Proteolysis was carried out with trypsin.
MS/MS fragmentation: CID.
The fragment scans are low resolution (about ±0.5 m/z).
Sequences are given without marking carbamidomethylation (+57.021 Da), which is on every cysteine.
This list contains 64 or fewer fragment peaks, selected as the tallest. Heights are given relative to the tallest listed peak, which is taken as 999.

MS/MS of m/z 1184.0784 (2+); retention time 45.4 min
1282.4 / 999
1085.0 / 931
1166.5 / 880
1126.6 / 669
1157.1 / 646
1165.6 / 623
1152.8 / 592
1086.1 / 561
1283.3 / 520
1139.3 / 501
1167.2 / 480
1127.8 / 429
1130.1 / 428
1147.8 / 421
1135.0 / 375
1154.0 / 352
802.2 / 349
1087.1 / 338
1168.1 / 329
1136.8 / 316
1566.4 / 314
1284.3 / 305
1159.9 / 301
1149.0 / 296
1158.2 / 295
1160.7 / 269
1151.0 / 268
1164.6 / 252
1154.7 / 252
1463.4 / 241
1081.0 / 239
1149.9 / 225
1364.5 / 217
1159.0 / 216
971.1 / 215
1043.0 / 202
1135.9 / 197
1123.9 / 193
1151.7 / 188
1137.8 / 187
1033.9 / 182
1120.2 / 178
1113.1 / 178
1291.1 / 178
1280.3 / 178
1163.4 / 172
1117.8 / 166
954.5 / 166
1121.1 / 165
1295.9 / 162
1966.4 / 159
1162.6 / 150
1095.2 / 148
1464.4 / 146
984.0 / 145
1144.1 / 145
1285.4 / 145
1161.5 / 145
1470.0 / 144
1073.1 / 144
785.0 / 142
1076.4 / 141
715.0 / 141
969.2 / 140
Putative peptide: DGEHEFSPADPVTEVNIKPGTK, probability 0.90
Modified residues: none
Calculated monoisotopic mass: 2366.1390 Da
Precursor mass error: +1.4 ppm
Cleavages seen: 4 of 21
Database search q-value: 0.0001
Precursor neutral mass: 2366.142 Da
Peak annotations:
- y12, 1282.4
- y21²⁺, 1126.6
- b6, 715.0
- b7, 802.2
- b10, 1085.0
- b10+i, 1086.1
- y12+i, 1283.3